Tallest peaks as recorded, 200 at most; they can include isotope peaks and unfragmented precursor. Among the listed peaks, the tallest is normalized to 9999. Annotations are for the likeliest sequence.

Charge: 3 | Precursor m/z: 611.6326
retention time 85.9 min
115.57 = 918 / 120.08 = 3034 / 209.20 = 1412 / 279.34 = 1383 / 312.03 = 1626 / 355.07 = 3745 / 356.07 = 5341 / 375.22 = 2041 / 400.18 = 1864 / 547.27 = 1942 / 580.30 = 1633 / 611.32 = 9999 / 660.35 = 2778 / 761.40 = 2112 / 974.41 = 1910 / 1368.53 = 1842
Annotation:
375.22 → y3
547.27 → y5
660.35 → y6
761.40 → y7
120.08 → immonium F
Peptide: DGFMVHASQVTLGDVEK - 0.90
Formula: C79H125N21O27S | Precursor mass error: -0.8 ppm | Intensity explained: 27% | Bond coverage: 4 of 16 | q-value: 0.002 | Neutral mass: 1831.876 Da | Order not shown by the fragments: D1-V10, G13-D14, V15-K17

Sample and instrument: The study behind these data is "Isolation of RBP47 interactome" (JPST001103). Organism(s): Arabidopsis thaliana. The sample: material: leaf; extract: anti-GFP immunoprecipitate, on-bead tryptic digest. Digestion: trypsin. Measurements were performed with LTQ Orbitrap as the instrument.